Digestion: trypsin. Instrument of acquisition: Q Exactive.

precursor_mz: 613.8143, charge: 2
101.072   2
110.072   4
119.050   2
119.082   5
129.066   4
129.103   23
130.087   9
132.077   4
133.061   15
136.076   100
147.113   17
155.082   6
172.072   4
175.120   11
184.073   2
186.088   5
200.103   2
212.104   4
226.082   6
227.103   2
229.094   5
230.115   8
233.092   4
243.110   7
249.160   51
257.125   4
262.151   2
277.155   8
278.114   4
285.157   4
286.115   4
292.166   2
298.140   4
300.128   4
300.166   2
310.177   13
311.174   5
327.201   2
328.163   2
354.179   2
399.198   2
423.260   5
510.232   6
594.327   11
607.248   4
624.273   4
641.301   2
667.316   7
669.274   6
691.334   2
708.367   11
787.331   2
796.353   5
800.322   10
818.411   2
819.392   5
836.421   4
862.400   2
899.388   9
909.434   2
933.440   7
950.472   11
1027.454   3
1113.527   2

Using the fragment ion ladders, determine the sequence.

In neutral form, the 2+ precursor at m/z 613.8143 has a mass of 1225.614 Da.

The y-ion series, read from the C-terminus, with a start of 19.018 (water plus a proton):
y1 147.113: +128.095 = K
y2 310.177: +163.064 = Y
y3 423.260: +113.083 = L/I
y5 594.327: +171.067 = perhaps G + N (order unknown)
y6 708.367: +114.040 = N
y7 836.421: +128.054 = Q
y8 950.472: +114.051 = N
y9 1113.527: +163.055 = Y
What is left from the last y ion to MH+: 113.09 = L/I

What the steps support is LYNQN[171.067]LYK; they leave the rest open. Any L could be I.

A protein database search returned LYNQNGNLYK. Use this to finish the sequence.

- GN: calculated 171.064, observed 171.067
Total: 1225.609 Da calculated, 1225.614 Da from the precursor.

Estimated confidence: 0.99
Fragment assignments:
  147.113 y1
  310.177 y2
  423.260 y3
  594.327 y5
  708.367 y6
  836.421 y7
  950.472 y8
  1113.527 y9
  277.155 b2
  129.103 y1-H2O
  130.087 y1-NH3
  292.166 y2-H2O
  691.334 y6-NH3
  819.392 y7-NH3
  933.440 y8-NH3
  787.331 b7-NH3
  249.160 a2
  172.072 NG internal
  243.110 NQ internal
  278.114 YN internal
  285.157 GNL internal
  286.115 NGN internal
  300.128 QNG internal
  399.198 NGNL internal
  101.072 Imm-Q
  136.076 Imm-Y